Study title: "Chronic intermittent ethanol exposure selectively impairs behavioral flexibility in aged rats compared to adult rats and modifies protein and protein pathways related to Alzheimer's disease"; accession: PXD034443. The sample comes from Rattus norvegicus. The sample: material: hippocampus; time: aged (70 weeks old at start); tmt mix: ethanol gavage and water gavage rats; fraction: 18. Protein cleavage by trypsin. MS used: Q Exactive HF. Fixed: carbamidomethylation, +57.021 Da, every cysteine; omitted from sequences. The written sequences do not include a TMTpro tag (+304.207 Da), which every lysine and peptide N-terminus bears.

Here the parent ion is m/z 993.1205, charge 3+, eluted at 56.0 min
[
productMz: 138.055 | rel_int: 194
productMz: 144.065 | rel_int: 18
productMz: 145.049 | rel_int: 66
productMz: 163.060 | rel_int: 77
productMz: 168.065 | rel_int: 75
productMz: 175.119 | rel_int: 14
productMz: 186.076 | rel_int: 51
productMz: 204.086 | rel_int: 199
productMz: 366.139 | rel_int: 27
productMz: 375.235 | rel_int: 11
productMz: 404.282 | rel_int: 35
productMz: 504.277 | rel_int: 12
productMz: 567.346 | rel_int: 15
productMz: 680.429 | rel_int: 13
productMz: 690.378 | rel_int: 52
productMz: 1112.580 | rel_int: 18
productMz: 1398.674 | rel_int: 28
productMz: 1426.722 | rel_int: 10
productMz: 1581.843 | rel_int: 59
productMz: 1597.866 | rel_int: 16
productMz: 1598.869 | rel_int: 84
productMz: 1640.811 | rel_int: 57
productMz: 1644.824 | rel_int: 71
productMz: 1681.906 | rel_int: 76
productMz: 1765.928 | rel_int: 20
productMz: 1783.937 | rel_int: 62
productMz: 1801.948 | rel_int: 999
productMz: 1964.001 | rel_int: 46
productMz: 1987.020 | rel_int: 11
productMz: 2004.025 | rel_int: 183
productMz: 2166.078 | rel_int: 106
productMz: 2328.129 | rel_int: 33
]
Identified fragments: 138.06 [ox HexNAc fragment], 144.07 [ox HexNAc fragment], 168.07 [ox HexNAc-2H2O], 175.12 [y(1)], 186.08 [ox HexNAc-H2O], 204.09 [ox HexNAc], 366.14 [ox HexHexNAc], 375.24 [y(3)], 404.28 [b(1)], 504.28 [y(4)], 567.35 [b(2)], 680.43 [b(3)], 690.38 [y(6)], 1598.87 [Y0], 1801.95 [Y1]
Likeliest peptide: VYIN[Glycan:HexNAc2Hex6]DSVELSR [0.90]
Modifications: an N-glycan of composition HexNAc2Hex6 on N4
Elemental formula: C116[13C]7H202N18[15N]2O63
Error: +0.1 ppm
Cleavages seen: 7 of 10
Protein match: Cathepsin F (Ctsf, Q499S6)
Taxon: Rattus norvegicus